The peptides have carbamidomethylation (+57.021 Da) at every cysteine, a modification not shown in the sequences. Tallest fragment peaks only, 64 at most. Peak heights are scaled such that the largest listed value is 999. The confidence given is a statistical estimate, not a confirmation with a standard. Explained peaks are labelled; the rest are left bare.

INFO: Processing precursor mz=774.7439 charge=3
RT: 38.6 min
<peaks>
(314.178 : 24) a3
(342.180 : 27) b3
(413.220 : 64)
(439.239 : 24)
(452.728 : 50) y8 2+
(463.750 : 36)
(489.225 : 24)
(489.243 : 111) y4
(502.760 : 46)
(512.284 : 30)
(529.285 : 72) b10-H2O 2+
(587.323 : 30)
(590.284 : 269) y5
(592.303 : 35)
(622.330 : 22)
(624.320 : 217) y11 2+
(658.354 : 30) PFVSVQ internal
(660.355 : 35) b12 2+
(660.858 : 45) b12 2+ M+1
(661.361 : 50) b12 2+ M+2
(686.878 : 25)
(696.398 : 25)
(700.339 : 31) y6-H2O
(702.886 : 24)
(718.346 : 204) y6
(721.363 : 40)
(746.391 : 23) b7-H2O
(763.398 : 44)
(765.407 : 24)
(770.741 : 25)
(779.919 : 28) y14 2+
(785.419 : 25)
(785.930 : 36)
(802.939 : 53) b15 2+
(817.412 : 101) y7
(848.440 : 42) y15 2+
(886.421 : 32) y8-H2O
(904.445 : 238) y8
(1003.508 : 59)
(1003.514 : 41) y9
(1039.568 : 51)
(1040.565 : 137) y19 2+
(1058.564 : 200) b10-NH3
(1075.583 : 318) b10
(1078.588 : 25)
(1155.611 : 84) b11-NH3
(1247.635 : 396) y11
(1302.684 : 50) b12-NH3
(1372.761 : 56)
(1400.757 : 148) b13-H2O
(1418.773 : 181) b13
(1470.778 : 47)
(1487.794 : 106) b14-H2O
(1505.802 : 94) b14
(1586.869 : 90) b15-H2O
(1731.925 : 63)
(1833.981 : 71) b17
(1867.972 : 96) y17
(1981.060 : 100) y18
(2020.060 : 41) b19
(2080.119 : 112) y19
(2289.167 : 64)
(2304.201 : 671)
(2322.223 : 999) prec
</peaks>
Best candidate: QNVITAHPTIPFVSVQTGEQR
Confidence in the match: 99%
PTMs: none | Mass error: -1.3 ppm | Share of listed intensity explained: 75% | Backbone bonds with an ion: 13 of 20 | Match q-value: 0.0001 | Protein match: Ferrichrome-iron receptor (CCNA_01856, A0A0H3C999) | Protein's organism: Caulobacter vibrioides

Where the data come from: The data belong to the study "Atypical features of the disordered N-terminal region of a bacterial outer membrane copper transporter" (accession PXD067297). Sample species: Caulobacter vibrioides NA1000. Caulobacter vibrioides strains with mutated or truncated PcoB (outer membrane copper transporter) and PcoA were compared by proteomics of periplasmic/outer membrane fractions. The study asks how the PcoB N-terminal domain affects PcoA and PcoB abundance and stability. Experimental condition: strain: NA1000; medium: PYE. Proteolytic enzyme: trypsin. Data acquired on timsTOF Pro.